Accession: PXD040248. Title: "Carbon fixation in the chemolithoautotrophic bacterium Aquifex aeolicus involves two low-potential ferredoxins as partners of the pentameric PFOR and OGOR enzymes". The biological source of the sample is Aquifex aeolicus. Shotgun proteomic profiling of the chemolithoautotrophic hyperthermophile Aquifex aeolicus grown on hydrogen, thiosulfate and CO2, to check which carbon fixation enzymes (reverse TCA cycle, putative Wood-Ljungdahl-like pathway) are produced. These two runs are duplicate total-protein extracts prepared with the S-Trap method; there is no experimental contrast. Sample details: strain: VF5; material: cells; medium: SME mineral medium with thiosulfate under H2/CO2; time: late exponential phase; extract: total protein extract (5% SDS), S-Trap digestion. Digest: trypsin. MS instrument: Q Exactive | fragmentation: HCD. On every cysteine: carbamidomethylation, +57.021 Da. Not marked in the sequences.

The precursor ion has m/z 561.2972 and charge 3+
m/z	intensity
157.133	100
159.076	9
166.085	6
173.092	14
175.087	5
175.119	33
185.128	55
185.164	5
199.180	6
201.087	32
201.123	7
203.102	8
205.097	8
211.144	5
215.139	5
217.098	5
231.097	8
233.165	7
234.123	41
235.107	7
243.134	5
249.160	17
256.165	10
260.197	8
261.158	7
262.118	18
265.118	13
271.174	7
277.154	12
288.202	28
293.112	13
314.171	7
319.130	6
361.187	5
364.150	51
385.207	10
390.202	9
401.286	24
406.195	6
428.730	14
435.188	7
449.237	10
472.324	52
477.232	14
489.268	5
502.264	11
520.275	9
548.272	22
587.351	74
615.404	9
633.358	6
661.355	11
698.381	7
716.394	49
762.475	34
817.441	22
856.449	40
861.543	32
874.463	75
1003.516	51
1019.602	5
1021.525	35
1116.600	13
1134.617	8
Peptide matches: {"ALAEYLFGTEDALIR": "99%"}
Modifications: none
Chemical formula: C77H120N18O24
Share of listed intensity explained: 81%
Bonds covered: 13 of 14
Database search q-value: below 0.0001
Source protein: ATP-dependent Clp protease (clpC, O67325)
Protein's organism: Aquifex aeolicus
Precursor neutral mass: 1680.870 Da
Residues the ladder does not order: A1-L2
What each peak is:
y1 175.119
y2 288.202
y3 401.286
y4 472.324
y5 587.351
y6 716.394
y7 817.441
y8 874.463
y9 1021.525
y10 1134.617
b2 185.128
b3 256.165
b4 385.207
b5 548.272
b6 661.355
y2-NH3 271.174
y6-H2O 698.381
y8-H2O 856.449
y8-H2O 2+ 428.730
y9-H2O 1003.516
y9-H2O 2+ 502.264
y10-H2O 1116.600
a2 157.133
a5 520.275
a6 633.358
internal GT 159.076
internal AE-CO 173.092
internal AE 201.087
internal TE-CO 203.102
internal FG 205.097
internal TE 231.097
internal LF-CO 233.165
internal YL-CO 249.160
internal LF 261.158
internal EY-CO 265.118
internal YL 277.154
internal EY 293.112
internal LAE 314.171
internal AEY 364.150
internal EYL 406.195
internal FGTE 435.188
internal LAEY 477.232